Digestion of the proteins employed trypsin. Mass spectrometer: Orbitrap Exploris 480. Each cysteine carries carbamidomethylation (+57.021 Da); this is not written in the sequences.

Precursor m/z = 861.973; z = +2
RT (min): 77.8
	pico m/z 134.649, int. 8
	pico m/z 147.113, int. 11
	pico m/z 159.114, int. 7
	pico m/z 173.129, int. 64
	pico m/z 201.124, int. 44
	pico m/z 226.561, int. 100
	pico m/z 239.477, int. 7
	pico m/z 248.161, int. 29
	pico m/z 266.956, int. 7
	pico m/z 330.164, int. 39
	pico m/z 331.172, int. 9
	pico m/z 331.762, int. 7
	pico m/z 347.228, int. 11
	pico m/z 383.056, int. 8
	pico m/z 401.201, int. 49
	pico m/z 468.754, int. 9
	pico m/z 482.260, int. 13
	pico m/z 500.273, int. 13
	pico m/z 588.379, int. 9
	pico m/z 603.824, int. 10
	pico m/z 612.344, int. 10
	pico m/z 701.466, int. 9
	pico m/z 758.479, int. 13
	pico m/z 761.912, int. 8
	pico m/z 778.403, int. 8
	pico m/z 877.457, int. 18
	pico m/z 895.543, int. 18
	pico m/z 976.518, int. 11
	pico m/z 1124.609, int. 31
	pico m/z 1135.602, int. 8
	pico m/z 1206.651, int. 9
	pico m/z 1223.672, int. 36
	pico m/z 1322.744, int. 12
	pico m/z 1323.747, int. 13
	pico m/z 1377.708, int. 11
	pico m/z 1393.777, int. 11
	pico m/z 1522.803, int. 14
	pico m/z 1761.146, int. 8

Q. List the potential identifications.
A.
1) SIEAVVNDHGLLQVTK	very high, 99%

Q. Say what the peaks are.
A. 147.113 = y1, 173.129 = a2, 201.124 = b2, 248.161 = y2, 330.164 = b3, 347.228 = y3, 401.201 = b4, 482.260 = b5-H2O, 500.273 = b5, 588.379 = y5, 603.824 = y11-NH3^2+, 612.344 = y11^2+, 701.466 = y6, 758.479 = y7, 761.912 = y14^2+, 895.543 = y8, 1124.609 = y10, 1206.651 = y11-NH3, 1223.672 = y11, 1322.744 = y12, 1323.747 = y12 iso1, 1393.777 = y13, 1522.803 = y14